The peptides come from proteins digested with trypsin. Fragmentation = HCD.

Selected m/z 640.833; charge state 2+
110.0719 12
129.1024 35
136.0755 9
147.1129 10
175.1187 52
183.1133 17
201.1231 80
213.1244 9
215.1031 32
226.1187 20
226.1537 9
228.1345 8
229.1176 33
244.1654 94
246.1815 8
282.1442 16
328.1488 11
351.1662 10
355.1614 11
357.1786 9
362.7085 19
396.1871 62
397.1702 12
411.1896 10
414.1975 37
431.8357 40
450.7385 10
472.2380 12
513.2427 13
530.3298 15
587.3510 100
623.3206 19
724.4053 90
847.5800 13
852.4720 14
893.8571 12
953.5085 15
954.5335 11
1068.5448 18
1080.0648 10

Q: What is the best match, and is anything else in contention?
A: (ac)-AVDTQHGEILR (confidence 99%)

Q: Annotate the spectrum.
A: 175.1187 y1, 530.3298 y4, 587.3510 y5, 724.4053 y6, 362.7085 y6²⁺, 852.4720 y7, 953.5085 y8, 1068.5448 y9, 213.1244 b2, 328.1488 b3, 411.1896 b4-H2O, 110.0719 immonium H

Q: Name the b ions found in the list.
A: b2 and b3.

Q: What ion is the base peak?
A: Peak m/z 587.3510 -> y5: the last 5 residues (GEILR), charge 1+.

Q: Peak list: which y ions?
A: y1, y4, y5, y6, y7, y8 and y9.

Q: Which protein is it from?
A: Scavenger receptor class A member 3 (SCARA3, Q6AZY7), residues 440 to 450.